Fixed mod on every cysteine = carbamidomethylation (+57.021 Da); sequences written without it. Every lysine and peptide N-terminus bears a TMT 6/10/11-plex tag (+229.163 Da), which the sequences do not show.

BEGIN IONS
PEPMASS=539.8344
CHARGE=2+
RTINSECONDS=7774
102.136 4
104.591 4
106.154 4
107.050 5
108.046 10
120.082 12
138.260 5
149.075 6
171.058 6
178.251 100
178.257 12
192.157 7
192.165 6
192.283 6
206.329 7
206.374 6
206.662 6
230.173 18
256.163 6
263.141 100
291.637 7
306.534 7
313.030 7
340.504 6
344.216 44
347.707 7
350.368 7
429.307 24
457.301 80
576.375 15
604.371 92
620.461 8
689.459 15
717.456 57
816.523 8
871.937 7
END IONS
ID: NIFLVPF [95%]
Mods: only the fixed ones
Monoisotopic mass: 1077.6426 Da
Mass error: +10.8 ppm
Intensity explained: 64%
Bond coverage: 5 of 6
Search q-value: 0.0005
Protein match: Dipicolinic acid synthetase, B subunit (Dhaf_3661, B8FQZ1)
Residues: 149-155
Species: Desulfitobacterium hafniense
Neutral mass: 1077.654 Da
Peptide ends: one end was not made by the enzyme
Residues the ladder does not order: P6-F7
Explained peaks: 263.141 is y2 | 604.371 is b3 | 457.301 is b2 | 717.456 is b4 | 344.216 is b1 | 429.307 is a2 | 230.173 is tag ion | 576.375 is a3 | 689.459 is a4 | 120.082 is imm. F | 816.523 is b5

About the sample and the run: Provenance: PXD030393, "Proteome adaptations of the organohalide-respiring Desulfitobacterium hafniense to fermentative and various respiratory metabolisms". The sample is from Desulfitobacterium hafniense DCB-2. Recorded for this sample: strain: DCB-2; material: cells; extract: OFF-Gel peptide fraction; fraction: 05. The peptides result from digestion with trypsin. Spectra were acquired by HCD fragmentation; the instrument was Orbitrap Fusion Lumos.